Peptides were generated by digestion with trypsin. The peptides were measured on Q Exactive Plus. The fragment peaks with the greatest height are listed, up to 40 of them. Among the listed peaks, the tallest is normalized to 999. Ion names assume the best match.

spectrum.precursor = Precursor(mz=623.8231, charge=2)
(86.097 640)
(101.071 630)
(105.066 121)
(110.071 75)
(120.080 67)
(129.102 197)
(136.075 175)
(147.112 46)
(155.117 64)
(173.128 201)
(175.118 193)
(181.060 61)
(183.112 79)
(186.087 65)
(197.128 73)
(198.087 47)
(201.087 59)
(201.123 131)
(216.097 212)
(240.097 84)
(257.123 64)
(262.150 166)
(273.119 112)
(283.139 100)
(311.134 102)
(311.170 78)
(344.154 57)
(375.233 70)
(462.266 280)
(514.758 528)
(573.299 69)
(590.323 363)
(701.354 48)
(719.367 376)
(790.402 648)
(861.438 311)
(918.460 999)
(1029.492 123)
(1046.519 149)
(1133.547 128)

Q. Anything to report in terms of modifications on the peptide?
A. No modifications to list.

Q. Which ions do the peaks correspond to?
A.
86.097  immonium L/I
101.071  immonium Q
173.128  a2
175.118  y1
183.112  b2-H2O
186.087  internal QG
198.087  internal SQ-H2O
201.087  internal AE
201.123  b2
216.097  internal SQ
257.123  internal QGA
262.150  y2
273.119  internal SQG
311.170  b3-H2O
344.154  internal SQGA
375.233  y3
462.266  y4
514.758  y10-H2O 2+
573.299  y5-NH3
590.323  y5
701.354  y6-H2O
719.367  y6
790.402  y7
861.438  y8
918.460  y9
1029.492  y10-NH3
1046.519  y10
1133.547  y11

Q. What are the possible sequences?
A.
1) LSQGAAEQSLSR (99%)